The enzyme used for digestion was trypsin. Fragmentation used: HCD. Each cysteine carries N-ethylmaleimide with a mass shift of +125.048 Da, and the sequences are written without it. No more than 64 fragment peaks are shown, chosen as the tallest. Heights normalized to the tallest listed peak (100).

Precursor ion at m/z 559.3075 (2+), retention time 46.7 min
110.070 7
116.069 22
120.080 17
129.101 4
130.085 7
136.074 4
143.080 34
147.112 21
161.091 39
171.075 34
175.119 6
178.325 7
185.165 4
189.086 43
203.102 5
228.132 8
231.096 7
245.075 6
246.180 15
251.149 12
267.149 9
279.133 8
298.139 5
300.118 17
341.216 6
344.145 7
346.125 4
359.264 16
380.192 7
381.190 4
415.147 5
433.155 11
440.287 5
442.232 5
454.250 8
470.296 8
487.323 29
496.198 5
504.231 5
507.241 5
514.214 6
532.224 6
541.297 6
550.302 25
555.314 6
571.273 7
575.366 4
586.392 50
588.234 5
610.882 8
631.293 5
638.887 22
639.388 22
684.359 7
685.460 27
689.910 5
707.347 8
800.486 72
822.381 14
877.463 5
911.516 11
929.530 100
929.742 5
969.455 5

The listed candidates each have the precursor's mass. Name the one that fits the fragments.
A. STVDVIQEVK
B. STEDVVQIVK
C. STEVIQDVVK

Answer: B

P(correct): 99%
Peak assignments: [(147.11, "y1"), (246.18, "y2"), (359.26, "y3"), (487.32, "y4"), (586.39, "y5"), (685.46, "y6"), (800.49, "y7"), (929.53, "y8"), (189.09, "b2"), (433.16, "b4"), (532.22, "b5"), (631.29, "b6"), (129.10, "y1-H2O"), (130.09, "y1-NH3"), (470.30, "y4-NH3"), (911.52, "y8-H2O"), (171.08, "b2-H2O"), (300.12, "b3-H2O"), (415.15, "b4-H2O"), (514.21, "b5-H2O"), (161.09, "a2"), (504.23, "a5"), (550.30, "prec-H2O²⁺"), (203.10, "int. TE-CO"), (228.13, "int. VQ"), (231.10, "int. TE"), (245.08, "int. ED"), (341.22, "int. VQI"), (344.15, "int. EDV"), (346.13, "int. TED"), (440.29, "int. VVQI"), (442.23, "int. DVVQ")]